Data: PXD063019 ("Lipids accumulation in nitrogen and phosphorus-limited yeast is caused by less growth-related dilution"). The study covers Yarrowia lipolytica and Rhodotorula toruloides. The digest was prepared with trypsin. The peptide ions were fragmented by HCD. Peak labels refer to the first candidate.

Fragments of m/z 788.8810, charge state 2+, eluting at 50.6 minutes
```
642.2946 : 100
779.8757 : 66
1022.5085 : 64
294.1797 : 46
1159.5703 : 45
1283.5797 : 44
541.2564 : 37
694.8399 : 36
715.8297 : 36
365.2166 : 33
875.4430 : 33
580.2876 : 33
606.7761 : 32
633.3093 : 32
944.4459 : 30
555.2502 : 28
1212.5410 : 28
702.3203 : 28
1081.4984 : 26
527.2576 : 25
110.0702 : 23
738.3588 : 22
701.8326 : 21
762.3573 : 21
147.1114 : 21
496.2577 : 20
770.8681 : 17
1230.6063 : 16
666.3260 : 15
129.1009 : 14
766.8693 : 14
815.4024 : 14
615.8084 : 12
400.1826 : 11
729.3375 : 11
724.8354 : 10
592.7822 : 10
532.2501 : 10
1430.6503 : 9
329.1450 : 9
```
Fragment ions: 642.2946 b12²⁺, 779.8757 precursor-H2O²⁺, 1022.5085 y8, 294.1797 y2, 1159.5703 y9, 1283.5797 b12, 541.2564 b10²⁺, 694.8399 y12²⁺, 715.8297 b13²⁺, 365.2166 y3, 875.4430 y7, 580.2876 y9²⁺, 606.7761 b11²⁺, 633.3093 y5, 944.4459 b9, 555.2502 b6, 1212.5410 b11, 702.3203 b7, 1081.4984 b10, 527.2576 a6, 110.0702 H immonium, 738.3588 y13²⁺, 762.3573 y6, 147.1114 y1, 496.2577 y4, 1230.6063 y10, 666.3260 y11²⁺, 129.1009 y1-H2O, 815.4024 b8, 615.8084 y10²⁺, 400.1826 b5-H2O, 532.2501 b10-H2O²⁺, 1430.6503 b13, 329.1450 b4-H2O
Best hit: TSGTAHFLEHMAFK
Confidence in the match: 0.99
Elemental formula: C71H105N19O20S | Calculated mass: 1575.7504 Da | Intensity explained: 93% | Backbone bonds with an ion: 13 of 13 | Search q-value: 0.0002 | Precursor neutral mass: 1575.747 Da | Stretches of unproven order: none